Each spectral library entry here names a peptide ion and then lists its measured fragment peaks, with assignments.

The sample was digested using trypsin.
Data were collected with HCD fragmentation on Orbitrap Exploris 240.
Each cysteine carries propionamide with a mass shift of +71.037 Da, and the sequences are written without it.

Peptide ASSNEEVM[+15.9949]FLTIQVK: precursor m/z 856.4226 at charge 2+
[157.097,6]
[167.081,18]
[185.092,17]
[185.165,38]
[187.072,6]
[202.082,5]
[204.098,13]
[213.160,17]
[225.673,14]
[225.705,13]
[241.155,6]
[242.151,7]
[246.181,7] <y2>
[280.165,13]
[298.177,8]
[356.228,6] <y3-H2O>
[361.151,5]
[374.240,15] <y3>
[391.199,6]
[404.696,6]
[411.258,9]
[413.701,6]
[487.327,12] <y4>
[490.268,7]
[496.737,9]
[505.742,6]
[539.304,6] <y9-NH3^2+>
[544.773,7]
[548.285,5]
[548.790,6]
[553.280,12]
[571.321,7]
[576.295,9]
[588.370,23] <y5>
[605.329,7]
[645.318,22]
[663.331,29]
[701.457,9] <y6>
[798.391,19]
[808.384,26]
[826.393,100]
[848.529,15] <y7>
[931.563,10] <y8-CH4SO>
[992.467,34]
[994.457,9]
[995.565,15] <y8>
[996.553,11]
[1010.475,23]
[1030.619,9]
[1094.637,13] <y9>
[1095.610,13]
[1096.578,8]
[1105.572,7]
[1106.547,9]
[1123.558,29]
[1125.547,13]
[1159.667,5] <y10-CH4SO>
[1223.662,11] <y10>
[1236.644,18]
[1237.651,19]
[1311.578,9]
[1312.606,8]
[1352.689,6] <y11>
[1365.705,6]
ID confidence: 90%